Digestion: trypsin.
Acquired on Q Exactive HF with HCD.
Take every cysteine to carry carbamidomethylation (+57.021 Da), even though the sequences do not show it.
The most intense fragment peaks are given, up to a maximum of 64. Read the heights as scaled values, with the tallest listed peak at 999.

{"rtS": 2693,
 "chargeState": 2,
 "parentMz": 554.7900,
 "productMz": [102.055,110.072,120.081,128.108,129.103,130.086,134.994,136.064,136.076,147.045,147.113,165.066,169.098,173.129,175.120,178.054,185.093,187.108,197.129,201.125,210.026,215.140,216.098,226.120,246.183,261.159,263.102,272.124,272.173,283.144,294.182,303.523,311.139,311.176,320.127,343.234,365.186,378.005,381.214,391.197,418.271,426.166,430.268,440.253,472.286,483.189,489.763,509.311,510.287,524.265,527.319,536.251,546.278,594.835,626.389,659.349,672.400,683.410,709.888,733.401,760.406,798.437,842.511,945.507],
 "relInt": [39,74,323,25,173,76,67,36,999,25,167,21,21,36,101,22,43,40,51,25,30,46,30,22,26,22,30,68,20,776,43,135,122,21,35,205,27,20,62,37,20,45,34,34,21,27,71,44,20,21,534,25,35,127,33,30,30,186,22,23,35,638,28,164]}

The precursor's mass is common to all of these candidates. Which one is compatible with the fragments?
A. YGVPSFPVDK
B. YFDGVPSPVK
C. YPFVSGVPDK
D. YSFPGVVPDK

B, i.e. YFDGVPSPVK.

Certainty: 0.99
Identified fragments:
136.08	imm Y
283.14	a2
798.44	y8
527.32	y5
120.08	imm F
343.23	y3
683.41	y7
129.10	y1-H2O
147.11	y1
945.51	y9
311.14	b2
130.09	y1-NH3
272.12	int. DGV
381.21	int. VPSP
197.13	int. VP
426.17	b3
509.31	y5-H2O
185.09	int. PS
320.13	int. FDG
546.28	prec-NH3^2
430.27	y4
626.39	y6
263.10	int. FD
483.19	b4
246.18	y2